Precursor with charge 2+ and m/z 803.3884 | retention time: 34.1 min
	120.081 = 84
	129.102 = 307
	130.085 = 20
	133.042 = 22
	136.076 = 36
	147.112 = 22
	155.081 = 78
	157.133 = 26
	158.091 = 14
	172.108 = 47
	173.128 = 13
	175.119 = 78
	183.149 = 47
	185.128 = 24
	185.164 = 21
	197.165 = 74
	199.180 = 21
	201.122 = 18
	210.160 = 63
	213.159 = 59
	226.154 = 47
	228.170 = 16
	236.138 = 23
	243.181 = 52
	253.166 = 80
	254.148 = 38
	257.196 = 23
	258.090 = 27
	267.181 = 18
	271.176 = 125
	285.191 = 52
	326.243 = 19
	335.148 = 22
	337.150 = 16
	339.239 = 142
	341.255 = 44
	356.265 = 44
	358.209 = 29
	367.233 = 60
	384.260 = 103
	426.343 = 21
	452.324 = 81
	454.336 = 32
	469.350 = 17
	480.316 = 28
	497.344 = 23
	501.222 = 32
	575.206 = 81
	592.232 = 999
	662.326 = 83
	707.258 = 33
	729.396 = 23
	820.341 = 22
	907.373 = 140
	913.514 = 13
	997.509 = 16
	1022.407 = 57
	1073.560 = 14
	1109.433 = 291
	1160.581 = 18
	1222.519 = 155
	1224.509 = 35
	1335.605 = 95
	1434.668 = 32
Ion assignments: 133.042 C(cam) immonium | 158.091 y1-NH3 | 172.108 b1 | 173.128 internal IS-CO | 175.119 y1 | 185.164 internal VL-CO | 201.122 internal IS | 213.159 internal VL | 243.181 a2 | 253.166 b2-H2O | 254.148 b2-NH3 | 258.090 internal PC(cam) | 271.176 b2 | 326.243 internal VLI | 335.148 y2 | 356.265 a3 | 367.233 b3-NH3 | 384.260 b3 | 469.350 a4 | 480.316 b4-NH3 | 497.344 b4 | 575.206 y4-NH3 | 592.232 y4 | 707.258 y5 | 820.341 y6 | 907.373 y7 | 997.509 b9-NH3 | 1022.407 y8 | 1109.433 y9 | 1222.519 y10 | 1335.605 y11 | 1434.668 y12
Candidates, best first:
1) (carb)-KVLISDSLDPC(cam)C(cam)R [99%]
Chemical formula: C65H112N20O23S2
Calculated monoisotopic mass: 1604.7651 Da
Intensity explained: 64%
Organism: Homo sapiens
Precursor neutral mass: 1604.762 Da

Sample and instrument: The sample was taken from Homo sapiens. Sample conditions: material: lung tissue; clinical group: lung squamous cell carcinoma tumor; method: label-free LC-MS/MS, Q Exactive, basic reversed-phase fractionation; fraction: bRPLC fraction 01. Proteolysis: trypsin. Fragmentation type: HCD.